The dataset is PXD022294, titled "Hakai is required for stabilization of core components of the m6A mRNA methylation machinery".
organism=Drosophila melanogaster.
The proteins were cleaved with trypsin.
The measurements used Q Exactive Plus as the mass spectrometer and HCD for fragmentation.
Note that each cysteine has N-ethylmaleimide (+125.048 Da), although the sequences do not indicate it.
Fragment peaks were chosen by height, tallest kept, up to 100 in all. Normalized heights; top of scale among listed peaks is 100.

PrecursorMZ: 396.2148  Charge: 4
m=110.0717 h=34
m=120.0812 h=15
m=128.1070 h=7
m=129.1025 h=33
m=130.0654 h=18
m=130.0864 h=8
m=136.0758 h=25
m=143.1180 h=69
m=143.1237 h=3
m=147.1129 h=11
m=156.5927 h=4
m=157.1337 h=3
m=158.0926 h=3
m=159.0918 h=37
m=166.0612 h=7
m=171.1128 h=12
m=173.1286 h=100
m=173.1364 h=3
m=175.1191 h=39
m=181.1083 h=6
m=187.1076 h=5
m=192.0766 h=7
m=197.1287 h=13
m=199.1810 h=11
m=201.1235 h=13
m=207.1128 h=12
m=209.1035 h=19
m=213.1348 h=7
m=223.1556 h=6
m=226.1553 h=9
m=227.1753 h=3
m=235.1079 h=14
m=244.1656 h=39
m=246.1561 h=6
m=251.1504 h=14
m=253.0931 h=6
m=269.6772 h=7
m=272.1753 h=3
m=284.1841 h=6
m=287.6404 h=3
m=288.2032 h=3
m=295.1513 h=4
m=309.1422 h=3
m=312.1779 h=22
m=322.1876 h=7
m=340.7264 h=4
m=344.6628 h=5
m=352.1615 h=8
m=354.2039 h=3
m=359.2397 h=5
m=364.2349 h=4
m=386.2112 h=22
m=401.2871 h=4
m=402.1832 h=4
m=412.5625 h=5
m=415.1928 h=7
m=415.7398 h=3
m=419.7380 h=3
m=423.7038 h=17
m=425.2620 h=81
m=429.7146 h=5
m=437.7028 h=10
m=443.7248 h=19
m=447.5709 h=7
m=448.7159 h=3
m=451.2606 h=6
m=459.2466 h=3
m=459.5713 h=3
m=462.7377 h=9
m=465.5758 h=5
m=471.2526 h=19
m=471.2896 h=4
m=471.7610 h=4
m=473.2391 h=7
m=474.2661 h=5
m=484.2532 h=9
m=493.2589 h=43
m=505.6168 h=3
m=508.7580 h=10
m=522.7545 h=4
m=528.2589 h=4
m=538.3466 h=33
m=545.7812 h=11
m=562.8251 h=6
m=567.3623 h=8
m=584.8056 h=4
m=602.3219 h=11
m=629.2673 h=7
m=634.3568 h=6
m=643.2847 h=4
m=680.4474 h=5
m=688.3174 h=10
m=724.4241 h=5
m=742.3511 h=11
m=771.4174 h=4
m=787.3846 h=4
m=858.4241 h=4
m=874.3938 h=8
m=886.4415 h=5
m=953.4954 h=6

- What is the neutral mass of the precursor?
  Evaluating 4 × (m/z − 1.00728) gives 1580.830 Da.

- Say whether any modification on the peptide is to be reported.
  The answer is no.

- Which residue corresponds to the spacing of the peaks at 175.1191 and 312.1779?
  For a gap of 137.0588, the match is histidine (H), with residue mass 137.0589.

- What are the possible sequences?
  - AVAHLHDNWILHR (firm)

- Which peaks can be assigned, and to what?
  110.07 (imm H); 143.12 (a(2)); 156.59 (y(2)++); 158.09 (y(1)-NH3); 159.09 (imm W); 171.11 (b(2)); 175.12 (y(1)); 213.13 (y(3)++); 269.68 (y(4)++); 295.15 (y(2)-NH3); 312.18 (y(2)); 322.19 (internal AHL); 354.20 (y(5)-NH3++); 364.23 (internal ILH); 419.74 (y(6)++); 425.26 (y(3)); 429.71 (b(8)++); 447.57 (y(10)+++); 459.25 (internal AHLH); 471.25 (y(11)+++); 522.75 (b(9)++); 538.35 (y(4)); 545.78 (y(8)++); 602.32 (y(9)++); 724.42 (y(5)); 858.42 (b(8)); 953.50 (y(7))

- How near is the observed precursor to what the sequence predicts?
  m/z (calc) = 396.2154; error = -1.5 ppm.

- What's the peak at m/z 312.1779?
  m/z 312.1779 is y(2): the last 2 residues (HR), charge 1+.

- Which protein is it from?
  Serine/threonine-protein kinase PITSLRE (Pitslre, Q9VPC0), residues 672 to 684.